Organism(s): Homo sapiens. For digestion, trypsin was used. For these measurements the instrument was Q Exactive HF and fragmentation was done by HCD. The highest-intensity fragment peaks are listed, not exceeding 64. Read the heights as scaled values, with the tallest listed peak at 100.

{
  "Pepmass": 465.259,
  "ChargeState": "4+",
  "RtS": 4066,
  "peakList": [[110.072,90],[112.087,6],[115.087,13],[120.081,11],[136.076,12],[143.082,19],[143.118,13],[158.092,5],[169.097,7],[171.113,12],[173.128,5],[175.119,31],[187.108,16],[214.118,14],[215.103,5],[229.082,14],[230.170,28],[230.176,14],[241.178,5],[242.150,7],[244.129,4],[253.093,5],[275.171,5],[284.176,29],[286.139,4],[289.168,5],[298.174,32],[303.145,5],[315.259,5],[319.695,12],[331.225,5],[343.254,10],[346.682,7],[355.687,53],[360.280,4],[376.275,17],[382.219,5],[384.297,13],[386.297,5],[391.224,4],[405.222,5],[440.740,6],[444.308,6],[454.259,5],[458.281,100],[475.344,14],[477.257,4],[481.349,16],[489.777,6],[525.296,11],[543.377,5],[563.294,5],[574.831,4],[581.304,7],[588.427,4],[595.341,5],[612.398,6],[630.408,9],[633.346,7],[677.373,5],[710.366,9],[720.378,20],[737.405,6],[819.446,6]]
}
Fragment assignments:
175.12  y1
737.41  y6
454.26  y8++
489.78  y9++
525.30  y10++
574.83  y11++
343.25  b1
458.28  b2
595.34  b3
298.17  b3++
710.37  b4
355.69  b4++
405.22  b5++
440.74  b6++
158.09  y1-NH3
477.26  y3-NH3
720.38  y6-NH3
819.45  y7-NH3
289.17  b3-H2O++
346.68  b4-H2O++
315.26  a1
115.09  int AA-CO
143.08  int AA
143.12  int VA-CO
169.10  int VS-H2O
171.11  int VA
187.11  int VS
214.12  int AAA
215.10  int DV
242.15  int VAA
244.13  int VSG
253.09  int DH
286.14  int DVA
110.07  H immonium
112.09  R-NH3 immonium
136.08  Y immonium
230.17  intact tag
Match: [TMT6plex]-LDHDVAAAVSGVYRR
Chance of being right: 99%
Other candidates: none
Calculated monoisotopic mass: 1857.0060 Da | Explained intensity: 71% | Protein's organism: Homo sapiens | Measured neutral mass: 1857.007 Da | Residues whose order the peaks leave open: A8-V9, S10-R14